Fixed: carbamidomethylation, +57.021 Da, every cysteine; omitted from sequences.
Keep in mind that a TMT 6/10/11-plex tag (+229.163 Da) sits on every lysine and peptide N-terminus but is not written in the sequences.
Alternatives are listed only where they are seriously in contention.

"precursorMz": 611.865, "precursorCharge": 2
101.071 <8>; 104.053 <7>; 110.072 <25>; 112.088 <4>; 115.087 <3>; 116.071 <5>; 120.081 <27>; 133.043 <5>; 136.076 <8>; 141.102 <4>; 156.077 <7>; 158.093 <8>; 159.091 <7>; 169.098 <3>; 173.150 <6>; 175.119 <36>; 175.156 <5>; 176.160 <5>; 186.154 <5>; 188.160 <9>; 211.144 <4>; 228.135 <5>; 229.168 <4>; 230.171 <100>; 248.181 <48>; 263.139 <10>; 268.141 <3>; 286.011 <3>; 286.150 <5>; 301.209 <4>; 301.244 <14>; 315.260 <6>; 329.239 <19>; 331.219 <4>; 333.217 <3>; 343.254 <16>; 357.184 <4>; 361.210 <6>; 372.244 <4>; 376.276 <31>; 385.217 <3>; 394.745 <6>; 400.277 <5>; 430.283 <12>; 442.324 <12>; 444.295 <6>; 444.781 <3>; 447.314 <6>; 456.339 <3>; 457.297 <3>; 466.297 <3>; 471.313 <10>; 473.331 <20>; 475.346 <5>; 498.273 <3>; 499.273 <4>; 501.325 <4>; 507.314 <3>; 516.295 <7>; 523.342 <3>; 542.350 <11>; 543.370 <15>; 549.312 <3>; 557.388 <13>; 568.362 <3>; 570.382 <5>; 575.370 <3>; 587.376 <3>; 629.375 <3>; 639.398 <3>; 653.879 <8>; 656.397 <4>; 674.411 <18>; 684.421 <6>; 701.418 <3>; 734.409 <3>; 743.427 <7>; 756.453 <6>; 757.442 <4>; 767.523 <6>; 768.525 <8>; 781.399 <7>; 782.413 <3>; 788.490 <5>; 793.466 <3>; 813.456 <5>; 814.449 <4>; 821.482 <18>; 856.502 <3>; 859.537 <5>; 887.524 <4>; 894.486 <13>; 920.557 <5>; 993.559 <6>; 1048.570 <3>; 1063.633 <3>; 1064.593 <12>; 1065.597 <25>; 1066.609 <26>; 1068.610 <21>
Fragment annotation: {"y1": 175.119, "y4": 549.312, "y6": 781.399, "y7": 894.486, "b1": 329.239, "b2": 442.324, "b3": 543.370, "b4": 674.411, "b5": 821.482, "b6": 920.557, "y1-NH3": 158.093, "y2-NH3": 286.150, "y3-NH3": 385.217, "b4-H2O": 656.397, "a1": 301.244, "imm Q": 101.071, "imm M": 104.053, "imm R-NH3": 112.088, "imm F": 120.081, "intact tag": 230.171}
Likeliest peptide: VITMFVQR
Probability correct: 99%
Molecular formula: C53[13C]4H96N13[15N]O13S; Calculated mass: 1221.7107 Da; Bond coverage: 7 of 7; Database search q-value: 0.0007; Protein's organism: Homo sapiens; Order not fixed by the main ion series: none

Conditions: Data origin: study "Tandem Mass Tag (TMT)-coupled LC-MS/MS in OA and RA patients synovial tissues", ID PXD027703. Material from Homo sapiens was analysed. Sample details: run type: fraction series; material: synovial tissue; mixed groups: rheumatoid arthritis pools and osteoarthritis pools; extract: high pH reversed-phase peptide fraction. The proteins underwent trypsin digestion. The instrument was Q Exactive, and the fragmentation method was HCD.